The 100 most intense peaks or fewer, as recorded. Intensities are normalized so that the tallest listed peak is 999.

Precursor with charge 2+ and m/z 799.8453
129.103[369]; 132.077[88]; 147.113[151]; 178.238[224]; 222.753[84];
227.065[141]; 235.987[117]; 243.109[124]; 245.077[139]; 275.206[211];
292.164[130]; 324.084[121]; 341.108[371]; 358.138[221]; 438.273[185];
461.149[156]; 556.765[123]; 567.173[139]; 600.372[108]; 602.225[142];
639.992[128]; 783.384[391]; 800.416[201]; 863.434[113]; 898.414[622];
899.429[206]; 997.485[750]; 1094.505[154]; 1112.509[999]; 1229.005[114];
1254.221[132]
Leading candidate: EDNQDVDSEEYKK
Est. probability: 0.99
Modified residues: none
Molecular formula: C65H99N17O30
Theoretical neutral mass: 1597.6744 Da
Error: +1.0 ppm
Share of listed intensity explained: 73%
Cleavages seen: 8 of 12
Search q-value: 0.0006
Neutral mass: 1597.676 Da
Termini: one end was not made by the enzyme
Labelled peaks: 147.113 y1; 275.206 y2; 438.273 y3; 783.384 y6; 898.414 y7; 997.485 y8; 1112.509 y9; 556.765 y9++; 245.077 b2; 129.103 y1-H2O; 1094.505 y9-H2O; 227.065 b2-H2O; 341.108 b3-H2O; 243.109 int(NQ); 292.164 int(YK); 358.138 int(DNQ); 461.149 int(DSEE)

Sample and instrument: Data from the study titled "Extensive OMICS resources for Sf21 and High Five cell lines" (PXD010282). Species listed for the study: Spodoptera frugiperda and Trichoplusia ni. Recorded for this sample: strain: High Five; material: cells; extract: tryptic peptides, high pH reversed-phase prefractionated; method: MaxQuant Andromeda peak list, HCD FTMS. Digestion of the proteins employed trypsin. Note that fragments of known charge are reported as if singly charged.